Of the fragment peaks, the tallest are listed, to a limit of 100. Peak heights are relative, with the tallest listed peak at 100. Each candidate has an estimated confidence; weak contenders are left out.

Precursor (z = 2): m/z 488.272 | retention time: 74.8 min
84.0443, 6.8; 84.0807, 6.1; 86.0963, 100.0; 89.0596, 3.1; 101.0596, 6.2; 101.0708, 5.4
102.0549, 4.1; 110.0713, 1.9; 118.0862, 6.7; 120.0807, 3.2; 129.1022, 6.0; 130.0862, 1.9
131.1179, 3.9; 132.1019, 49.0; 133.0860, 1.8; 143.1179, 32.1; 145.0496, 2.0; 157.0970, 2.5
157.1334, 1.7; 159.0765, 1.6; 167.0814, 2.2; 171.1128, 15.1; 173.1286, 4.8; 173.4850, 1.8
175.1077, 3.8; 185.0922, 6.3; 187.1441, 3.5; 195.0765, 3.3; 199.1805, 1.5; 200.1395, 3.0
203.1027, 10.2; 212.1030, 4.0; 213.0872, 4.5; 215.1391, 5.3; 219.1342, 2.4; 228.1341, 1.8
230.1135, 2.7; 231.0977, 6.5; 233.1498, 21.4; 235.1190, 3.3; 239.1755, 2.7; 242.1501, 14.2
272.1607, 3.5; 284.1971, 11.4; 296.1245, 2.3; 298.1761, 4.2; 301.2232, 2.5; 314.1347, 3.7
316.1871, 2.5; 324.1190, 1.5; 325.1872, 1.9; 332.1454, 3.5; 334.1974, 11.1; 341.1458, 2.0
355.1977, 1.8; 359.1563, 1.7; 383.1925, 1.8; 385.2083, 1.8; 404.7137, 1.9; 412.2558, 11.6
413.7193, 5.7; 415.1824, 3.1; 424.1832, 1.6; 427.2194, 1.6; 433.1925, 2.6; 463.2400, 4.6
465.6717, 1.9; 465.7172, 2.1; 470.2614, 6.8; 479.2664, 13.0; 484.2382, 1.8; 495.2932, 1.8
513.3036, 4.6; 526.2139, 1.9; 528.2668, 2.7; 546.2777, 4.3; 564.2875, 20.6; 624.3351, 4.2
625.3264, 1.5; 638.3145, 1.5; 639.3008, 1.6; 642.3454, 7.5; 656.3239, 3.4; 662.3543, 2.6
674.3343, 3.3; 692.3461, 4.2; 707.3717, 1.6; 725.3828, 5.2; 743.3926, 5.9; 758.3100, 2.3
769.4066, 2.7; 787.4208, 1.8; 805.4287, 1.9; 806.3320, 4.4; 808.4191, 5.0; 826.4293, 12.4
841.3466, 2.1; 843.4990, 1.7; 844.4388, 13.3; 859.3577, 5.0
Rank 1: GLLQTETTL (prob. 0.99)
Mods: none; Chemical formula: C42H74N10O16; Monoisotopic mass: 974.5284 Da; Matched intensity: 73%; Organism: Homo sapiens; Order taken from the database: G1-L2
Annotation: imm(E-H2O) 84.0443, imm(L/I) 86.0963, imm(Q) 101.0708, imm(E) 102.0549, y1+ 132.1019, a2+ 143.1179, b2+ 171.1128, internal-TT-CO 175.1077, internal-TT-H2O 185.0922, internal-TT 203.1027, internal-QT-H2O 212.1030, internal-TE-H2O 213.0872, y2-H2O+ 215.1391, internal-QT 230.1135, internal-TE 231.0977, y2+ 233.1498, internal-LQ 242.1501, b3+ 284.1971, internal-TET-H2O 314.1347, y3-H2O+ 316.1871, internal-TET 332.1454, y3+ 334.1974, internal-QTE-H2O 341.1458, internal-QTE 359.1563, b4+ 412.2558, internal-TETT 433.1925, y4+ 463.2400, precursor-H2O++ 479.2664, b5-H2O+ 495.2932, b5+ 513.3036, y5-H2O+ 546.2777, y5+ 564.2875, b6-H2O+ 624.3351, b6+ 642.3454, y6-H2O+ 674.3343, y6+ 692.3461, b7-H2O+ 725.3828, b7+ 743.3926, y7-H2O+ 787.4208, y7+ 805.4287, b8-H2O+ 826.4293, b8+ 844.4388

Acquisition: This sample is of Homo sapiens origin. Sample conditions: run type: fraction series; strain: SK-N-MC expressing HLA-A*02:01; material: cells; health: Ewing sarcoma; treatment: interferon gamma; dose: 100 IU/mL; time: 24 h; extract: HLA class I peptides (bb7.2 immunoprecipitation); fraction: 1. Protease digestion: not performed. Instrument = Orbitrap Fusion; fragmentation = HCD.